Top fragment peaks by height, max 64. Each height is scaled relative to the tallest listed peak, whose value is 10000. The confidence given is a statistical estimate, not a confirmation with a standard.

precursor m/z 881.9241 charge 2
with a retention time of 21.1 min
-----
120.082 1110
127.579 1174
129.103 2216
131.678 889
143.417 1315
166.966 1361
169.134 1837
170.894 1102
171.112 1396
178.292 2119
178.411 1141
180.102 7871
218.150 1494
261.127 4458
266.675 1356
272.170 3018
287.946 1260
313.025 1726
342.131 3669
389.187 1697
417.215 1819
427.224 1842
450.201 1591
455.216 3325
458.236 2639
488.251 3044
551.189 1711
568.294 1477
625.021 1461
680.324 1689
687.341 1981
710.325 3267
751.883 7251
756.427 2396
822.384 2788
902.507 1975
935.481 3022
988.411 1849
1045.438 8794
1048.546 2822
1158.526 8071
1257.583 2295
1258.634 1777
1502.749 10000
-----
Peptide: VASFTVIGYDHDGEPR [99%]
Mods: none
Formula: C78H115N21O26
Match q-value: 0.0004
Source protein: E3 ubiquitin-protein ligase TRIM71 (TRIM71, Q2Q1W2)
Taxon: Homo sapiens
Order not fixed by the main ion series: V1-A2, S3-T5, Y9-D10, H11-D12, G13-E14, P15-R16
Matched peaks: 1045.44 -> y9 | 1158.53 -> y10 | 710.33 -> y6 | 488.25 -> b5-H2O | 272.17 -> y2 | 458.24 -> y4 | 1257.58 -> y11 | 988.41 -> y8 | 171.11 -> b2 | 120.08 -> imm(F)

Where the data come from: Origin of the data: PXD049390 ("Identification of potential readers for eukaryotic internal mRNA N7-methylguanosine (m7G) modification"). Organism(s): Homo sapiens. enzyme=trypsin. The spectra were recorded on Orbitrap Fusion Lumos.